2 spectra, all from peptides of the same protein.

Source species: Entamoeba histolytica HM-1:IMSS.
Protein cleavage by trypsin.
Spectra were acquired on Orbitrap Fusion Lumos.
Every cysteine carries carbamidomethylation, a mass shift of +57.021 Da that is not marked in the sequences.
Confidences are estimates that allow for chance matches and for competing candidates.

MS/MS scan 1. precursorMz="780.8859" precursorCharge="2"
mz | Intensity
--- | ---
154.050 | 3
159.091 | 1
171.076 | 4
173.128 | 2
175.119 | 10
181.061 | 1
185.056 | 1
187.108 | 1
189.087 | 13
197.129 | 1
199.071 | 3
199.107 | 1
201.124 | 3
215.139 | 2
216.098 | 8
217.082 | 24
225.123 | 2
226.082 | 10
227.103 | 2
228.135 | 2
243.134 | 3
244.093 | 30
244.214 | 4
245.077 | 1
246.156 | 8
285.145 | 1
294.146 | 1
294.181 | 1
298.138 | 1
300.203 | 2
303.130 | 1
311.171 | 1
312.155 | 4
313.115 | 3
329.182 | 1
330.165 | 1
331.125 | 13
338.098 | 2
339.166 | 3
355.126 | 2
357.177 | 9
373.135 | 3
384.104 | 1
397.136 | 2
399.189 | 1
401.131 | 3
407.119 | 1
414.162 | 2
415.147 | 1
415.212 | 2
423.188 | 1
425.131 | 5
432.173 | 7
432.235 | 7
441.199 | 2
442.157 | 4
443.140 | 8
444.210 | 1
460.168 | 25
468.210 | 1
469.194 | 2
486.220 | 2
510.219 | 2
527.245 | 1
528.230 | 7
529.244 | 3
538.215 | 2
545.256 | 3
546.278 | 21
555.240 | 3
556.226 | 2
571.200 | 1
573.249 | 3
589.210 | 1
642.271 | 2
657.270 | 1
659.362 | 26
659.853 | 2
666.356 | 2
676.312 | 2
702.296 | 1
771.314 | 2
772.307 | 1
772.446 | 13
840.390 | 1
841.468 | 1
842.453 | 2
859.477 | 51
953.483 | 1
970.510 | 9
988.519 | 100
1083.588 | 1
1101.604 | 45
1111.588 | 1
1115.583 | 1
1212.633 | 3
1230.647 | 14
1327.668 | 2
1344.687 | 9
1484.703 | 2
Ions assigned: 175.119 = y(1) +R, 246.156 = y(2) +A, 432.235 = y(3) +W, 546.278 = y(4) +N, 659.362 = y(5) +L, 772.446 = y(6) +L, 859.477 = y(7) +S, 988.519 = y(8) +E, 1101.604 = y(9) +I, 1230.647 = y(10) +E, 1344.687 = y(11) +N, 217.082 = b(2) +SE, 331.125 = b(3) +N, 460.168 = b(4) +E, 573.249 = b(5) +I, 702.296 = b(6) +E, 415.212 = y(3)-NH3, 841.468 = y(7)-H2O, 842.453 = y(7)-NH3, 970.510 = y(8)-H2O, 1083.588 = y(9)-H2O, 1212.633 = y(10)-H2O, 1327.668 = y(11)-NH3, 199.071 = b(2)-H2O, 313.115 = b(3)-H2O, 442.157 = b(4)-H2O, 443.140 = b(4)-NH3, 555.240 = b(5)-H2O, 556.226 = b(5)-NH3, 771.314 = b(7)-H2O, 189.087 = a(2), 303.130 = a(3), 432.173 = a(4), 545.256 = a(5), 173.128 = int SL-CO, 201.124 = int SL, 215.139 = int EI-CO, 216.098 = int EN-CO, 225.123 = int EI-H2O, 226.082 = int EN-H2O, 228.135 = int LN, 243.134 = int EI, 244.093 = int EN, 312.155 = int IES-H2O, 330.165 = int IES, 339.166 = int NEI-H2O, 355.126 = int ENE-H2O, 357.177 = int NEI, 373.135 = int ENE, 486.220 = int ENEI, 159.091 = imm. W
Best hit: SENEIESLLNWAR
Probability: 0.99

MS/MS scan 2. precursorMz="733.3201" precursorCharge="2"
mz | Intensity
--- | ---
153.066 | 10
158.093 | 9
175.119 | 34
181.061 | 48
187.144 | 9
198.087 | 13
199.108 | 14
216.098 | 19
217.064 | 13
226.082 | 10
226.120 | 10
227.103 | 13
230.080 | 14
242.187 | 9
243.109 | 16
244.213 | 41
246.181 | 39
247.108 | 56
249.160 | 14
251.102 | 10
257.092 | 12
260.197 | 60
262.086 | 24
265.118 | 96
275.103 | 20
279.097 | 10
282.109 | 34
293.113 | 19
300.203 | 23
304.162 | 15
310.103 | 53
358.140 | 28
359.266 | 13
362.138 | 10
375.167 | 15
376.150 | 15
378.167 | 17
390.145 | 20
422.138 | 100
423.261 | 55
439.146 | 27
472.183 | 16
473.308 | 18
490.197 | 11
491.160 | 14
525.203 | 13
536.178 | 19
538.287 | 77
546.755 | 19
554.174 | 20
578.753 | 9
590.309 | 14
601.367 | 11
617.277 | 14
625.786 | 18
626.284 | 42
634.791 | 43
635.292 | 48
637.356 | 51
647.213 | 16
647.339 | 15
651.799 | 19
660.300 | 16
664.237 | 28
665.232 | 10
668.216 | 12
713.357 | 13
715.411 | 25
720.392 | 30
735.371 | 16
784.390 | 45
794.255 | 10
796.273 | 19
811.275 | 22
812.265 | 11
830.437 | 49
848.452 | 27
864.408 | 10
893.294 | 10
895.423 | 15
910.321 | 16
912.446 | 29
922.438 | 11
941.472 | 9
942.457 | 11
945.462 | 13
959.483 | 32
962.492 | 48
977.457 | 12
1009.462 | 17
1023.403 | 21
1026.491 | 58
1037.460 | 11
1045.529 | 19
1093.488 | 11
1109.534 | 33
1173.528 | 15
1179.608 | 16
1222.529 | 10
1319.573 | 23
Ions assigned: 260.197 = y(2) +IK, 423.261 = y(3) +Y, 538.287 = y(4) +D, 637.356 = y(5) +V, 784.390 = y(6) +M[+15.9949], 912.446 = y(7) +Q, 1026.491 = y(8) +N, 1173.528 = y(9) +M[+15.9949], 293.113 = b(2) +EY, 242.187 = y(2)-H2O, 720.392 = y(6)-CH4SO, 848.452 = y(7)-CH4SO, 895.423 = y(7)-NH3, 962.492 = y(8)-CH4SO, 1009.462 = y(8)-NH3, 1109.534 = y(9)-CH4SO, 578.753 = y(9)-NH3 2+, 1319.573 = y(10)-NH3, 275.103 = b(2)-H2O, 376.150 = b(3)-CH4SO, 422.138 = b(3)-H2O, 490.197 = b(4)-CH4SO, 536.178 = b(4)-H2O, 664.237 = b(5)-H2O, 811.275 = b(6)-H2O, 812.265 = b(6)-NH3, 265.118 = a(2), 362.138 = int M[+15.9949]VD, 375.167 = int QM[+15.9949]V, 378.167 = int VDY, 390.145 = int M[+15.9949]NQ, 525.203 = int M[+15.9949]VDY
Best hit: EYM[+15.9949]NQM[+15.9949]VDYIK
Probability: 0.99

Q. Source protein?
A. AIG1 family protein, putative (EHI_180390, C4M288).

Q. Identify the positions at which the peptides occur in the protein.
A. EYMNQMVDYIK (73-83), SENEIESLLNWAR (191-203).

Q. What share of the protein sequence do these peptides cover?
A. That is 24 of 335 residues, so 7%.